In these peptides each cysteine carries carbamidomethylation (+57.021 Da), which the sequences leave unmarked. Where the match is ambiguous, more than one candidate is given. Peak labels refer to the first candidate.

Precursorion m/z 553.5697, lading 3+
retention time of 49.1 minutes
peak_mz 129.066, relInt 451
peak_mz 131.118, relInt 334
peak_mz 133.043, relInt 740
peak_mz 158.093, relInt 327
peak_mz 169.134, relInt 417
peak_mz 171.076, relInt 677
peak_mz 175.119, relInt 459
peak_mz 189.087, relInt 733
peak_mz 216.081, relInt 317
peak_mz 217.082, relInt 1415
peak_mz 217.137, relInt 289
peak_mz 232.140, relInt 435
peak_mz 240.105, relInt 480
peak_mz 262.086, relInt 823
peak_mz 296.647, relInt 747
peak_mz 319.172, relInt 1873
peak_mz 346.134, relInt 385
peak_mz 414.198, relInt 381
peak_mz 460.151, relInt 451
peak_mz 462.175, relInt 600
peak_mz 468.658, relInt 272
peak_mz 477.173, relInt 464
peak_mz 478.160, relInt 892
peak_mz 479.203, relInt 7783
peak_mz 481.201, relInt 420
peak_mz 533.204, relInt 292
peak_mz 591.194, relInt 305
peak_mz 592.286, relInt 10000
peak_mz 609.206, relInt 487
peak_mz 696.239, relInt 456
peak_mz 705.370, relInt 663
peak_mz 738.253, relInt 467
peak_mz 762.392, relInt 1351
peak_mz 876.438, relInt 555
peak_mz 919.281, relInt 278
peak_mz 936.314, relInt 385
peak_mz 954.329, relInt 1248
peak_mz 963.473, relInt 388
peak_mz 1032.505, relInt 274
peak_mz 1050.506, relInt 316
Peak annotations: 175.119 y1 | 232.140 y2 | 319.172 y3 | 479.203 y4 | 240.105 y4 2+ | 592.286 y5 | 296.647 y5 2+ | 705.370 y6 | 762.392 y7 | 876.438 y8 | 963.473 y9 | 1050.506 y10 | 217.082 b2 | 478.160 b4 | 609.206 b5 | 696.239 b6 | 954.329 b9 | 158.093 y1-NH3 | 462.175 y4-NH3 | 460.151 b4-H2O | 591.194 b5-H2O | 936.314 b9-H2O | 189.087 a2 | 262.086 TC internal | 346.134 SSNG internal | 133.043 immonium C(cam)
ID: TDTCMSSNGLLCSGR
Chance of being right: 0.99
Modified residues: only the fixed ones; Molecular formula: C62H107N21O26S3; Calculated mass: 1657.6858 Da; Precursor mass error: +0.9 ppm; Explained intensity: 87%; Bonds covered: 12 of 14; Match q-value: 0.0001; Source protein: Integrin beta-3 (ITGB3, P05106); Location: 590-604; Protein's organism: Homo sapiens; Order taken from the database: T1-D2, T3-C4

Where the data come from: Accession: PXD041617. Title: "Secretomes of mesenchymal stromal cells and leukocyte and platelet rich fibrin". The sample derives from Homo sapiens. Recorded for this sample: material: L-PRF conditioned medium; extract: conditioned medium, 3 kDa ultrafiltration. The peptides result from digestion with trypsin. Spectra from LTQ Orbitrap Elite, fragmentation method HCD.